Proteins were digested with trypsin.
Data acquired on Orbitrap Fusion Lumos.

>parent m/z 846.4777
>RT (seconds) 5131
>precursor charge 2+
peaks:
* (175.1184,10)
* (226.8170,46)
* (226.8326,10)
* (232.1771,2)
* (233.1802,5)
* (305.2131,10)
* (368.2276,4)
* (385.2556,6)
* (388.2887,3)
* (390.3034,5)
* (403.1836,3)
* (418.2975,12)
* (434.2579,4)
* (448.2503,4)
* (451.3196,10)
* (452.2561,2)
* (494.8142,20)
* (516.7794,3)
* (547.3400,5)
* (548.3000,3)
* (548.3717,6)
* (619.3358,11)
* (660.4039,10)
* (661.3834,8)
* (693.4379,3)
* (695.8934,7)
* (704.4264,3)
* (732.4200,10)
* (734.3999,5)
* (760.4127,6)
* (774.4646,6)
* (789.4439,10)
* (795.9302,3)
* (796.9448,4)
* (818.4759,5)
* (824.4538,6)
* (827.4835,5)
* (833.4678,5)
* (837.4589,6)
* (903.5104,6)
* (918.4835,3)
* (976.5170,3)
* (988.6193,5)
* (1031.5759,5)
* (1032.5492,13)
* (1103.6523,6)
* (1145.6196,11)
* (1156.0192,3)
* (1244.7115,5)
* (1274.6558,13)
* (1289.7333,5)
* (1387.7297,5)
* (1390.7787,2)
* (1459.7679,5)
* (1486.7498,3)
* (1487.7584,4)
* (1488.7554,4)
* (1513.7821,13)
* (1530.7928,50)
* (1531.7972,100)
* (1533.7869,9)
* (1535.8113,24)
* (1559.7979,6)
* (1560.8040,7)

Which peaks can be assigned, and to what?
mz,ion
175.1184,y1
448.2503,y4
660.4039,y6
789.4439,y7
918.4835,y8
1031.5759,y9
1274.6558,y11
418.2975,b1
547.3400,b2
661.3834,b3
774.4646,b4
903.5104,b5
1032.5492,b6
1244.7115,b8
390.3034,a1
305.2131,intact tag

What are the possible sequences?
(+304.21)-IENLEELVTATR (confident)

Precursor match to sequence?
That is an error of -1.0 ppm, since the calculated m/z is 846.4786.

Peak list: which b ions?
b1, b2, b3, b4, b5, b6 and b8.

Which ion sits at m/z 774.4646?
Peak at m/z 774.4646, assigned b4: the first 4 residues (IENL), charge 1+.